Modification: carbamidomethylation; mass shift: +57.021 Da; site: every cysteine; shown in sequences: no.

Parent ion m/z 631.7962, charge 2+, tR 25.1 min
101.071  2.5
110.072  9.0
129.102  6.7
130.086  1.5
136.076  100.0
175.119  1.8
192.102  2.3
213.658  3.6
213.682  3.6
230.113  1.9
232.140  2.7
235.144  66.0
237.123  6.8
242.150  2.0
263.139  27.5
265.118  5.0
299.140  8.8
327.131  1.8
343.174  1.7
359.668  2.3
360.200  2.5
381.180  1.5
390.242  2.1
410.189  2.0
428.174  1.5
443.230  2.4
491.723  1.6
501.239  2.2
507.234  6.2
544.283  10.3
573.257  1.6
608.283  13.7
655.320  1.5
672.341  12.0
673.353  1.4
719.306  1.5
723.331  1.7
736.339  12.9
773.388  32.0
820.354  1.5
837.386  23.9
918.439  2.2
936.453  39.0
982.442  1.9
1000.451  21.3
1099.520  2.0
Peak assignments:
136.076  immonium Y
235.144  a2
936.453  y8-CH4SO
773.388  y7-CH4SO
263.139  b2
837.386  y7
1000.451  y8
608.283  y5
736.339  y6
672.341  y6-CH4SO
544.283  y5-CH4SO
299.140  internal YY-CO
237.123  internal YT-CO
507.234  y4
265.118  internal YT
232.140  y2
360.200  y3
101.071  immonium Q
359.668  y6-H2O^2+
1099.520  y9-CH4SO
410.189  y7-H2O^2+
230.113  internal TQ
982.442  y8-H2O
327.131  internal YY
175.119  y1
343.174  y3-NH3
573.257  y9-H2O^2+
491.723  y8-H2O^2+
719.306  y6-NH3
820.354  y7-NH3
Ranking:
  VYYTQTM(ox)QGR | 99%
PTMs: oxidation on M7
Theoretical neutral mass: 1261.5761 Da
Error: +1.4 ppm
Species: Dreissena polymorpha
Residues whose order the peaks leave open: V1-Y2

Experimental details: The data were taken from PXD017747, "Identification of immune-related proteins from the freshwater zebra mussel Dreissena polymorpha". The specimen is from Dreissena polymorpha. Protease for the digest: trypsin. Spectra from Q Exactive HF.